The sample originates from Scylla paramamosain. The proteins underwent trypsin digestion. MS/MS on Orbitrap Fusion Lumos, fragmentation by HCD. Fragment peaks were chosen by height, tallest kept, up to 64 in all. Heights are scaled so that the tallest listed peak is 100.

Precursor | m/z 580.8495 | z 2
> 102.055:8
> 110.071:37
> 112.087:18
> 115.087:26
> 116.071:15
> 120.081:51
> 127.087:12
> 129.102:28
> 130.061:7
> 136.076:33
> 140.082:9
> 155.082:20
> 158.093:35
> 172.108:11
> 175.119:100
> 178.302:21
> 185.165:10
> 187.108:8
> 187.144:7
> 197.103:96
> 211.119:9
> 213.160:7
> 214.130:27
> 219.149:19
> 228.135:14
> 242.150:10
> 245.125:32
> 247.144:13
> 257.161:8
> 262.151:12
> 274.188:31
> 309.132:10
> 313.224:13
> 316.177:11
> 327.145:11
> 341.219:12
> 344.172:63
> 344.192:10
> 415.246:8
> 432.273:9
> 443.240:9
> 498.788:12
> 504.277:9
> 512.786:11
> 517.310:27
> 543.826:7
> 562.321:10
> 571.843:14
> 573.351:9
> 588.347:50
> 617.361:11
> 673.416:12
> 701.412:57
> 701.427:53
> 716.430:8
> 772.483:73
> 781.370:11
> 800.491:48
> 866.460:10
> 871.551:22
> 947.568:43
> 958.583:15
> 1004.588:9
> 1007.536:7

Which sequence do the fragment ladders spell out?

The precursor is at m/z 580.8495, its charge is 2+, and its neutral mass is 1159.684 Da.

The y ladder begins at 19.018 (water plus a proton) and is read from the C-terminus:
y1 175.119: +156.101 = R
y2 262.151: +87.032 = S
y? 517.310: +255.159 = perhaps R + V (order unknown)
y? 588.347: +71.037 = A
y? 701.427: +113.080 = L/I
y? 947.568: +246.141 = perhaps F + V (order unknown)
MH+ exceeds the last y ion by 213.12, corresponding to perhaps G + R, or N + V (order unknown)

With a proton (1.007) as the starting point, the b ladder from the N-terminus reads:
b2 214.130: +213.123 = perhaps G + R, or N + V (order unknown)
b? 573.351: +359.221 = residues not identified by this step
b? 701.412: +128.061 = perhaps Q, or A + G (order unknown)

From b 701.412, y 517.310 and the neutral mass: 57.02 = G
From b 701.412, y 262.151 and the neutral mass: 198.14 = a gap consistent with V + V

Sequence with mass gaps: (213.123 Da)(246.141 Da)LAG(198.14 Da)SR. Mass does not tell L from I, so L stands for either.

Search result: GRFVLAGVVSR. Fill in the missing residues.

213.123 Da is GR, whose residues add up to 213.123.
246.141 Da is FV, whose residues add up to 246.137.
198.14 Da is VV, whose residues add up to 198.137.
Calculated mass 1159.683 Da; observed 1159.684 Da.

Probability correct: 0.99
Assigned peaks:
mz,ion
175.119,y1
262.151,y2
517.310,y5
588.347,y6
701.427,y7
947.568,y9
214.130,b2
573.351,b5
701.412,b7
158.093,y1-NH3
245.125,y2-NH3
344.192,y3-NH3
543.826,y10-NH3++
197.103,b2-NH3
344.172,b3-NH3
443.240,b4-NH3
673.416,a7
571.843,parent-H2O++
185.165,internal VL-CO
187.108,internal VS
213.160,internal VL
219.149,internal FV-CO
228.135,internal AGV
242.150,internal LAG
247.144,internal FV
341.219,internal VLAG
112.087,imm. R-NH3
120.081,imm. F